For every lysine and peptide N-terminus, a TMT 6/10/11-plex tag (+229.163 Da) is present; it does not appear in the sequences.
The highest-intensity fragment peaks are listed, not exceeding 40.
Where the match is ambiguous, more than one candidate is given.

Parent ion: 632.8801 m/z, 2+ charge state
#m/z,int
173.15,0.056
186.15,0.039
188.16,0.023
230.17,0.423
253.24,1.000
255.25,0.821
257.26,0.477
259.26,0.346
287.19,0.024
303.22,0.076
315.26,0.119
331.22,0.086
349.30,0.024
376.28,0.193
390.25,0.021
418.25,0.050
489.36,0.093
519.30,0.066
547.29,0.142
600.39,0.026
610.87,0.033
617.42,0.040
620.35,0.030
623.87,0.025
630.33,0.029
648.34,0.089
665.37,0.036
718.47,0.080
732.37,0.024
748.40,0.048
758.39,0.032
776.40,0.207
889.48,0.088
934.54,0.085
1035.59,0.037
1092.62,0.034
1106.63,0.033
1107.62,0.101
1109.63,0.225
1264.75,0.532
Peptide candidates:
1. TSETQIK 0.99
Elemental formula: C49[13C]8H99N11[15N]2O18 | Monoisotopic mass: 1263.7440 Da | Error: +1.3 ppm | Intensity explained: 42% | Bond coverage: 6 of 6 | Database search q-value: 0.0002 | Source protein: Uncharacterized protein (KIW84_074098, A0A9D4VSV0) | Residues: 322-328 | Protein's organism: Pisum sativum | Observed mass: 1263.746 Da
Ion assignments: {"intact tag": 230.17, "a1": 303.22, "b1": 331.22, "y1": 376.28, "a2": 390.25, "b2": 418.25, "y2": 489.36, "a3": 519.30, "b3": 547.29, "y3-NH3": 600.39, "y3": 617.42, "a4": 620.35, "precursor-H2O^2": 623.87, "b4-H2O": 630.33, "b4": 648.34, "y4": 718.47, "a5": 748.40, "b5-H2O": 758.39, "b5": 776.40, "b6": 889.48, "y6": 934.54, "precursor": 1264.75}

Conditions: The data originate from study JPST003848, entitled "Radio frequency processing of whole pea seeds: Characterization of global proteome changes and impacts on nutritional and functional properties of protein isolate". The biological material was derived from Lathyrus oleraceus subsp. oleraceus. Conditions of this sample: material: seed protein isolate. Proteolysis: trypsin. The mass spectrometer used for acquisition was Q Exactive.